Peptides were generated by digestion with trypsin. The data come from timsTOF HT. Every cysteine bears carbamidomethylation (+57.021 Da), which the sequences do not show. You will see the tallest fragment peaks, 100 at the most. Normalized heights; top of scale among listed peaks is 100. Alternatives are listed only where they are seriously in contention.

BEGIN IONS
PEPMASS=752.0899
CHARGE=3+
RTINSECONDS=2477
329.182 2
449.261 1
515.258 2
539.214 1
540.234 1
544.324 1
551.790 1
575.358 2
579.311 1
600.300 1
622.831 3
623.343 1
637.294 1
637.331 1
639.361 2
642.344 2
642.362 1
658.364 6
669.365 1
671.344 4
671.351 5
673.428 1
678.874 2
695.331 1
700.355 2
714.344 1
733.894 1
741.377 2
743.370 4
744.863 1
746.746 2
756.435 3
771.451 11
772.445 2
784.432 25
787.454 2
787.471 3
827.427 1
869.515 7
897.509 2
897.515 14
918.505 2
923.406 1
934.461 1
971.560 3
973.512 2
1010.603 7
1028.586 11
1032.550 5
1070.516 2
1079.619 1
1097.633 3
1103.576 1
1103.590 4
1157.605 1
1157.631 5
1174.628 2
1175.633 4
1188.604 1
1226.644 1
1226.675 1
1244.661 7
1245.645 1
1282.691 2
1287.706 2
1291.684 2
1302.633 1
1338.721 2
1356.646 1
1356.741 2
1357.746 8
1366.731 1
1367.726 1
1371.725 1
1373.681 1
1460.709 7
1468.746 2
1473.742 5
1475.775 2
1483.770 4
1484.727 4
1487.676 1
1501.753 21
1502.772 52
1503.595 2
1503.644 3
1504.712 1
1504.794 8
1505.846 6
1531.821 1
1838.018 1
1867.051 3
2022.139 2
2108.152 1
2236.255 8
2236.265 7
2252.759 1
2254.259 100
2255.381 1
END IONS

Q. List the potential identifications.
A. RAASEVGLILSEGTVINRPGSK
Est. probability: 0.99

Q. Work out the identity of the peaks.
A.
* 544.324 = y5
* 658.364 = y6
* 771.451 = y7
* 971.560 = y9
* 1028.586 = y10
* 1157.631 = y11
* 579.311 = y11 2+
* 1244.661 = y12
* 622.831 = y12 2+
* 1357.746 = y13
* 515.258 = b5
* 671.344 = b7
* 784.432 = b8
* 897.515 = b9
* 449.261 = b9 2+
* 1010.603 = b10
* 1097.633 = b11
* 1226.675 = b12
* 642.344 = b13 2+
* 1867.051 = b18
* 2108.152 = b21
* 1226.644 = y12-H2O
* 1079.619 = b11-H2O
* 1366.731 = b14-H2O
* 1367.726 = b14-NH3
* 733.894 = b15-NH3 2+
* 756.435 = a8
* 2254.259 = precursor
Further peaks fit a co-eluting peptide: SQIAANMNVNVTLK [z=2] - b3 329.182, y6 673.428, y7 787.471, y8 918.505, y9 1032.550, y10 1103.590, y11 1174.628, y12 1287.706